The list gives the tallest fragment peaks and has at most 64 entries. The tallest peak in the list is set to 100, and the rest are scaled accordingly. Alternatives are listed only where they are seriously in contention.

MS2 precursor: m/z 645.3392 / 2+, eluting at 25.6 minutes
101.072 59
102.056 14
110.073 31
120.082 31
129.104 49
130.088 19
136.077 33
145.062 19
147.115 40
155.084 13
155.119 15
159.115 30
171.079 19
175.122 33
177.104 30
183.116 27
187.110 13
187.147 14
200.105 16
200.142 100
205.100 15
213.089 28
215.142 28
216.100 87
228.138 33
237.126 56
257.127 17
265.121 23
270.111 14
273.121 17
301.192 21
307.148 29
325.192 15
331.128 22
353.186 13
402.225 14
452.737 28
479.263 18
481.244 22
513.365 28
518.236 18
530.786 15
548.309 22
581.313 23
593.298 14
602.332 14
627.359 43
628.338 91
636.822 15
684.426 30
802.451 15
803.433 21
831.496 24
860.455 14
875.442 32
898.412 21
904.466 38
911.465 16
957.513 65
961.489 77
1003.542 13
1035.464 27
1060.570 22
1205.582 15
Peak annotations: 147.115 y1, 548.309 y5, 904.466 y8, 452.737 y8++, 961.489 y9, 481.244 y9++, 145.062 b2, 216.100 b3, 129.104 y1-H2O, 130.088 y1-NH3, 636.822 precursor-NH3++
Likeliest peptide: SGAIGPC[Carbamidomethyl]VSLNSK
Confidence: 99%
Could also be: none
Modified residues: carbamidomethylation on C7
Calculated monoisotopic mass: 1288.6445 Da
Precursor mass error: +15.0 ppm
Intensity explained: 23%
Cleavages seen: 6 of 12
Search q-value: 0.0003
Source protein: Protein transport protein Sec23A (SEC23A, Q15436)
Taxon: Homo sapiens
Order not shown by the fragments: S1-G2, P6-V8, S9-S12

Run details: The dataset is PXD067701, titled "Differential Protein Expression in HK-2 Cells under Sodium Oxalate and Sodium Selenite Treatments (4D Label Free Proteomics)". Source species: Homo sapiens. Recorded for this sample: strain: HK-2; material: cells. Digestion enzyme: trypsin. The mass spectrometer used was Q Exactive, with HCD as the fragmentation method.